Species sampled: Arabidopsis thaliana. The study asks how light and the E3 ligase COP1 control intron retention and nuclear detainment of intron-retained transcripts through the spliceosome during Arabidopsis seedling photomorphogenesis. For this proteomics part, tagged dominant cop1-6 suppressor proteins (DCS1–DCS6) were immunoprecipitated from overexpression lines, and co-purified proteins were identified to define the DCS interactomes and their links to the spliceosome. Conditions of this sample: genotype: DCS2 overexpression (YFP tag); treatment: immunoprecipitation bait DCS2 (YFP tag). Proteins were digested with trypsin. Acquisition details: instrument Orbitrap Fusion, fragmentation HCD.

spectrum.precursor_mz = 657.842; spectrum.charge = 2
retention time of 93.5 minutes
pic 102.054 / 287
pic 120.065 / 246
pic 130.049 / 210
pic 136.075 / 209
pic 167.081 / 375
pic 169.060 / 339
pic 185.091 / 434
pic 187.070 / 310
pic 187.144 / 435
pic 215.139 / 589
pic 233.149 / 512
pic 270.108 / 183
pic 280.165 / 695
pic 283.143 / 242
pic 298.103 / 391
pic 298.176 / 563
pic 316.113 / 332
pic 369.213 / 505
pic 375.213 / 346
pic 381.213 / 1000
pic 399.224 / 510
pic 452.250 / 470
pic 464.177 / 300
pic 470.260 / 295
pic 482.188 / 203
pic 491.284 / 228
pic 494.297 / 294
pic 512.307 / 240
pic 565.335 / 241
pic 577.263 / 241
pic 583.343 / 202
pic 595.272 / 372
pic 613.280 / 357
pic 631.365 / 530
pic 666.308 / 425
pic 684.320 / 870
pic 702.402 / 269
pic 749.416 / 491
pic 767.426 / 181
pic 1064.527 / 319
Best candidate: EGEPSIAPSLTLT
Confidence: 99%
Mods: none; Calculated mass: 1313.6715 Da; Intensity explained: 63%; Cleavages seen: 6 of 12; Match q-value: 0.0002; Measured neutral mass: 1313.669 Da; Peptide ends: one end was not made by the enzyme
Marked peaks:
pic 102.054 / 287 (a1)
pic 120.065 / 246 (y1)
pic 130.049 / 210 (?)
pic 136.075 / 209 (?)
pic 167.081 / 375 (internal PS-H2O)
pic 169.060 / 339 (b2-H2O)
pic 185.091 / 434 (internal PS)
pic 187.070 / 310 (b2)
pic 187.144 / 435 (?)
pic 215.139 / 589 (y2-H2O)
pic 233.149 / 512 (y2)
pic 270.108 / 183 (?)
pic 280.165 / 695 (internal PSI-H2O)
pic 283.143 / 242 (?)
pic 298.103 / 391 (b3-H2O)
pic 298.176 / 563 (internal PSI)
pic 316.113 / 332 (b3)
pic 369.213 / 505 (internal PSIA)
pic 375.213 / 346 (?)
pic 381.213 / 1000 (?)
pic 399.224 / 510 (internal PSLT)
pic 452.250 / 470 (?)
pic 464.177 / 300 (?)
pic 470.260 / 295 (?)
pic 482.188 / 203 (b5-H2O)
pic 491.284 / 228 (?)
pic 494.297 / 294 (?)
pic 512.307 / 240 (internal PSLTL)
pic 565.335 / 241 (?)
pic 577.263 / 241 (?)
pic 583.343 / 202 (?)
pic 595.272 / 372 (b6-H2O)
pic 613.280 / 357 (b6)
pic 631.365 / 530 (y6)
pic 666.308 / 425 (b7-H2O)
pic 684.320 / 870 (b7)
pic 702.402 / 269 (y7)
pic 749.416 / 491 (?)
pic 767.426 / 181 (?)
pic 1064.527 / 319 (b11-H2O)